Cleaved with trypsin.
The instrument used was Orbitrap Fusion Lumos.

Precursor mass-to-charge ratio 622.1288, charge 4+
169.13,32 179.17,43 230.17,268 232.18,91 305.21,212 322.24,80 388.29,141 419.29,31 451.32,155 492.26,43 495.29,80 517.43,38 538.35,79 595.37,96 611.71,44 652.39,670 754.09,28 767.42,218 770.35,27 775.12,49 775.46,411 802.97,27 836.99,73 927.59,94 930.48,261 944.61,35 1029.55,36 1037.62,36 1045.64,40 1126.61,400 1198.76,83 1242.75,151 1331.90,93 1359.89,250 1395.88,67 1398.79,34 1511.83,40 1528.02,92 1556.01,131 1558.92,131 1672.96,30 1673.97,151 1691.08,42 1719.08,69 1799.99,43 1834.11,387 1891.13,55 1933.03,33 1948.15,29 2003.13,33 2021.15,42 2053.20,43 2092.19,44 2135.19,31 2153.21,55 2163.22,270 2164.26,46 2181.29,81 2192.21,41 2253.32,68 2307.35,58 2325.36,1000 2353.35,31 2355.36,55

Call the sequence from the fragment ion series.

The neutral mass of the precursor (m/z 622.1288, 4+) is 2484.486 Da.

With water plus a proton (19.018) as the starting point, the y ladder from the C-terminus reads:
y1 451.32: +432.30 = K(+304.21)
y2 538.35: +87.03 = S
y3 595.37: +57.02 = G
y4 652.39: +57.02 = G
y5 767.42: +115.03 = D
y6 930.48: +163.06 = Y
y7 1029.55: +99.07 = V
y8 1126.61: +97.06 = P
y9 1558.92: +432.31 = K(+304.21)
From the last y ion to the whole peptide (MH+): 926.57 = residues left unassigned

b series, N-terminal residue first, counted from a proton (1.007):
b1 495.29: +494.28 = W(+3.99) with the terminal +304.21
b2 927.59: +432.30 = K(+304.21)
b3 1359.89: +432.30 = K(+304.21)
b5 1556.01: +196.12 = possibly P + V (order not shown)
b6 1719.08: +163.07 = Y
b7 1834.11: +115.03 = D
b8 1891.13: +57.02 = G
b9 1948.15: +57.02 = G
Whole peptide (MH+, less water) minus the last b ion: 519.33 = possibly K(+304.21) + S (order not shown)

The match is the peptide [TMTpro]-W[Trp->Kynurenin]K[TMTpro]K[TMTpro]PVYDGGSK[TMTpro]. Its calculated mass is 2484.485 Da.

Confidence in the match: 90%
Matched peaks: 305.21: intact tag | 451.32: y1 | 495.29: b1 | 538.35: y2 | 595.37: y3 | 652.39: y4 | 767.42: y5 | 927.59: b2 | 930.48: y6 | 1029.55: y7 | 1126.61: y8 | 1331.90: a3 | 1359.89: b3 | 1528.02: a5 | 1556.01: b5 | 1558.92: y9 | 1691.08: a6 | 1719.08: b6 | 1834.11: b7 | 1891.13: b8 | 1948.15: b9